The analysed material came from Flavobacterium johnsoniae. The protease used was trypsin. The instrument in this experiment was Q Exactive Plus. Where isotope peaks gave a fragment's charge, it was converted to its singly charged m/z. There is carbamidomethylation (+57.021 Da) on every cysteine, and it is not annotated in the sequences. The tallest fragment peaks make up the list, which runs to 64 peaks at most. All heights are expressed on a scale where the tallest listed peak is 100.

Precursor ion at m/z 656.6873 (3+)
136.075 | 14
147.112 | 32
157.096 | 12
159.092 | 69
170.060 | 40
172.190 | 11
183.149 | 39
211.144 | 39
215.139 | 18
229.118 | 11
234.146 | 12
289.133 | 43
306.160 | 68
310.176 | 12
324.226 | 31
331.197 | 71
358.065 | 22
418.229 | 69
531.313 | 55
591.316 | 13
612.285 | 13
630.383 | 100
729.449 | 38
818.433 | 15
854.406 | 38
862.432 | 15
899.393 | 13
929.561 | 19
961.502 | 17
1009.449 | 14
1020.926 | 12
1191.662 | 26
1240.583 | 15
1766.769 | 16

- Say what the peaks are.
  147.112 y1, 234.146 y2, 331.197 y3, 418.229 y4, 531.313 y5, 630.383 y6, 729.449 y7, 929.561 y9, 1191.662 y11, 157.096 y3-H2O^2+, 306.160 a2, 229.118 internal DL, 159.092 W immonium

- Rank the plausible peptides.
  {"WFSDLKDFSLVVISPSK": 0.99}